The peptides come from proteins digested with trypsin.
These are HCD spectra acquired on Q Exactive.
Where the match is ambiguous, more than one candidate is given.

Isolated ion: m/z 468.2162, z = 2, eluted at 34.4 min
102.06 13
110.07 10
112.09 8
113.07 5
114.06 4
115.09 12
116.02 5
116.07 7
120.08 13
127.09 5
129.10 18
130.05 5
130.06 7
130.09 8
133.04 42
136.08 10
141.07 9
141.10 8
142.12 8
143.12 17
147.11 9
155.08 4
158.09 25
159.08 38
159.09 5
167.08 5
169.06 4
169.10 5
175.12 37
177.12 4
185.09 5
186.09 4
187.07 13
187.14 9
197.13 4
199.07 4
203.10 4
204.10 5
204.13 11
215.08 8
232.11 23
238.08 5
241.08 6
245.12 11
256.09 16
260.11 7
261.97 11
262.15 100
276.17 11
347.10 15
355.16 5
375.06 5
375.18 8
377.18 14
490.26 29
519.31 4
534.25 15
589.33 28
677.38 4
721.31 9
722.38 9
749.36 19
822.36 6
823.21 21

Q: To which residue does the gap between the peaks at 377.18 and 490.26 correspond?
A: It works out to 113.08, which fits leucine or isoleucine (L/I) (residue mass 113.08).

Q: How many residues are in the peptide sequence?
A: Residues: 8.

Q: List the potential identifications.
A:
  DAC[Carbamidomethyl]VLDSR (99%)

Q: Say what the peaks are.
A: 262.15 is y2 | 133.04 is Imm-C(cam) | 159.08 is a2 | 175.12 is y1 | 490.26 is y4 | 589.33 is y5 | 158.09 is y1-NH3 | 232.11 is internal C[Carbamidomethyl]V-CO | 749.36 is y6 | 347.10 is b3 | 377.18 is y3 | 187.07 is b2 | 245.12 is y2-NH3 | 375.18 is y6++ | 112.09 is Imm-R-NH3 | 260.11 is internal C[Carbamidomethyl]V | 169.06 is b2-H2O